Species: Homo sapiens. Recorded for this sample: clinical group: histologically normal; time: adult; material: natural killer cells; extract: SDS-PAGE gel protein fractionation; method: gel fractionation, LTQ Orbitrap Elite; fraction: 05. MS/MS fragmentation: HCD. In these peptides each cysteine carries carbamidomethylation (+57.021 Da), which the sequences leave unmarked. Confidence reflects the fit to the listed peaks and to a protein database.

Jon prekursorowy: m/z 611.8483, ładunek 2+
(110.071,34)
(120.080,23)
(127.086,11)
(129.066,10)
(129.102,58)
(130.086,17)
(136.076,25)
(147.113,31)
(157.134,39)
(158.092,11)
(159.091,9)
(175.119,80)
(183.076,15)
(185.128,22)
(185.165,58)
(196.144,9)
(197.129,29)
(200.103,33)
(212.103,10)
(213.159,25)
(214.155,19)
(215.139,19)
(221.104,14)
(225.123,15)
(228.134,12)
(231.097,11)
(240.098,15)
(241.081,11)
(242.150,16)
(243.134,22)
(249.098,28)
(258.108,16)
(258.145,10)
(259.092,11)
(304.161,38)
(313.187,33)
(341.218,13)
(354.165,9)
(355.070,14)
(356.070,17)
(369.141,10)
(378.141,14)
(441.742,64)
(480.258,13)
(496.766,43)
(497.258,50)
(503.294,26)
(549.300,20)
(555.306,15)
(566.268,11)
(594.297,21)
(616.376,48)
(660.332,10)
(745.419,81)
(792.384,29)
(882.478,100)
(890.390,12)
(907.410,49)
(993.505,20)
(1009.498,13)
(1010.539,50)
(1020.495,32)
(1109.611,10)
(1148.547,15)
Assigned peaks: {"y1": 175.12, "y4": 503.29, "y5": 616.38, "y6": 745.42, "y7": 882.48, "y7²⁺": 441.74, "y8": 1010.54, "y9": 1109.61, "y9²⁺": 555.31, "b2": 213.16, "b3": 341.22, "b5²⁺": 304.16, "y1-NH3": 158.09, "y8-NH3": 993.51, "y8-H2O²⁺": 496.77, "y8-NH3²⁺": 497.26, "a2": 185.17, "internal-TL-H2O": 197.13, "internal-TL": 215.14, "internal-EI-H2O": 225.12, "internal-VQ": 228.13, "internal-EI": 243.13, "H immonium": 110.07}
Putative peptide: LVQHEINTLR
Match confidence: confident
Molecular formula: C53H91N17O16
Error: -0.8 ppm
Intensity explained: 52%
Backbone bonds with an ion: 7 of 9
Precursor neutral mass: 1221.682 Da
Order taken from the database: N7-L9